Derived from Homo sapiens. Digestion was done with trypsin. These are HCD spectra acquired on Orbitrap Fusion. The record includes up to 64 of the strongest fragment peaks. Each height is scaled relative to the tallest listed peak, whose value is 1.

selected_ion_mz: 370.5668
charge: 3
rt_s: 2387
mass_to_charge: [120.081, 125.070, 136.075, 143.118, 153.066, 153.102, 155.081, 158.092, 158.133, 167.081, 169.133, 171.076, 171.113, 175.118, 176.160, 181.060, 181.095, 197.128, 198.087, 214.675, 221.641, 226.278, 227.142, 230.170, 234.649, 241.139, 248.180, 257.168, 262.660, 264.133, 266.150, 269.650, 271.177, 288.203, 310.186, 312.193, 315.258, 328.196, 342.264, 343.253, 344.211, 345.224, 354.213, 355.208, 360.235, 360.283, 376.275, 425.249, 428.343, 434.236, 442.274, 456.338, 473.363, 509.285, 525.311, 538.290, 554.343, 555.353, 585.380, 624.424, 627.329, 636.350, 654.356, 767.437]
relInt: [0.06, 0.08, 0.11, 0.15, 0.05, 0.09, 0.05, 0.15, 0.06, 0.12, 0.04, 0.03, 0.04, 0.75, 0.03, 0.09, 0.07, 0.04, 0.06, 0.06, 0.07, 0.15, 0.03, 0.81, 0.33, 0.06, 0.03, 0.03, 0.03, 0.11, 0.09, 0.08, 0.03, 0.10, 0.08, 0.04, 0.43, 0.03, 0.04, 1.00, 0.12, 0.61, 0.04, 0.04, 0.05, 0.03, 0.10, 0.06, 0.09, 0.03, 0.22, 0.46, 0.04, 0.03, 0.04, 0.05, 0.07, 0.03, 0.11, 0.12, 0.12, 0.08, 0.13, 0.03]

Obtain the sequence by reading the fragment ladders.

Precursor m/z 370.5668 at 3+ works out to 1108.679 Da neutral mass.

With water plus a proton (19.018) as the starting point, the y ladder from the C-terminus reads:
y1 175.118: +156.100 = R
y2 288.203: +113.085 = L/I
y3 345.224: +57.021 = G
y4 442.274: +97.050 = P
y5 525.311: +83.037 = T(-18.01)
y6 654.356: +129.045 = E
y7 767.437: +113.081 = L/I
From the final y ion to the full peptide (MH+): 342.25 = L/I with the terminal +229.16

Reading from the N-terminal end, the b series starts at a proton (1.007):
b1 343.253: +342.246 = L/I with the terminal +229.16
b2 456.338: +113.085 = L/I
b3 585.380: +129.042 = E

The assignment is [TMT6plex]-IIET[Dehydrated]PGIR, and calculation gives its mass as 1108.681 Da. Telling L from I takes more than these masses.

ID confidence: 90%
Ion assignments: 143.118 [internal-GI-28]; 153.102 [internal-T[Dehydrated]P-28]; 155.081 [internal-PG]; 158.092 [y1-17]; 171.113 [internal-GI]; 175.118 [y1]; 181.095 [internal-T[Dehydrated]P]; 221.641 [y4^2+]; 230.170 [cleaved tag]; 271.177 [y2-17]; 288.203 [y2]; 315.258 [a1]; 328.196 [y3-17]; 343.253 [b1]; 345.224 [y3]; 425.249 [y4-17]; 428.343 [a2]; 442.274 [y4]; 456.338 [b2]; 525.311 [y5]; 585.380 [b3]; 636.350 [y6-18]; 654.356 [y6]; 767.437 [y7]